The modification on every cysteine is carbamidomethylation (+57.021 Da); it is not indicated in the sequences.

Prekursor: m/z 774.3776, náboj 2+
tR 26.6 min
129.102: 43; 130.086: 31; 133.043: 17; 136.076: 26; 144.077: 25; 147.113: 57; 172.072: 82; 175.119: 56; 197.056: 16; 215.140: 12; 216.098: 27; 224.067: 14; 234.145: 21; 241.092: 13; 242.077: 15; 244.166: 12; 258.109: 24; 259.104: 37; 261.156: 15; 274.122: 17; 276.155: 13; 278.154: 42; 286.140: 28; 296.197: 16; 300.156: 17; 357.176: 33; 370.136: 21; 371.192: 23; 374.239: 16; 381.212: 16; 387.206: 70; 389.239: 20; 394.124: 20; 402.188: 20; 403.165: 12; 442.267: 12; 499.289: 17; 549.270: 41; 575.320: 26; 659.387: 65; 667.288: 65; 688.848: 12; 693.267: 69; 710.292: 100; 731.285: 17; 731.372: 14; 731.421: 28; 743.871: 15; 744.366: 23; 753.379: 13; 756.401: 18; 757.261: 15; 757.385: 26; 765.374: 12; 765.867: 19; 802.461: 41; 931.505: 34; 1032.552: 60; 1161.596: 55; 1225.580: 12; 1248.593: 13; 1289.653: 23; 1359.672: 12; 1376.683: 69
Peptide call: [Carbamyl]-QSQETEARPSIMK
How sure: high
Close rivals: none in contention
Calculated monoisotopic mass: 1546.7410 Da; Matched intensity: 40%; Cleavages seen: 10 of 12; Measured neutral mass: 1546.741 Da
Peak assignments: b(1) (172.07) | y(12) (1376.68) | y(9) (1032.55) | y(1) (147.11) | y(10) (1161.60) | y(1)-H2O (129.10) | y(2) (278.15) | y(7) (802.46) | b(2) (259.10) | y(8) (931.51) | y(1)-NH3 (130.09) | y(6) (731.42) | y(5) (575.32) | a(1) (144.08) | y(11) (1289.65) | b(3)-NH3 (370.14) | parent-NH3++ (765.87) | b(2)-NH3 (242.08) | b(2)-H2O (241.09) | y(12)++ (688.85) | parent-H2O++ (765.37)

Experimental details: Taxon: Homo sapiens. The sample: clinical group: histologically normal; time: adult; material: CD4+ T cells; extract: basic reversed-phase peptide fractionation; method: basic reversed-phase fractionation, LTQ Orbitrap Elite; fraction: 12. The proteins were cleaved with trypsin. The fragmentation method was HCD.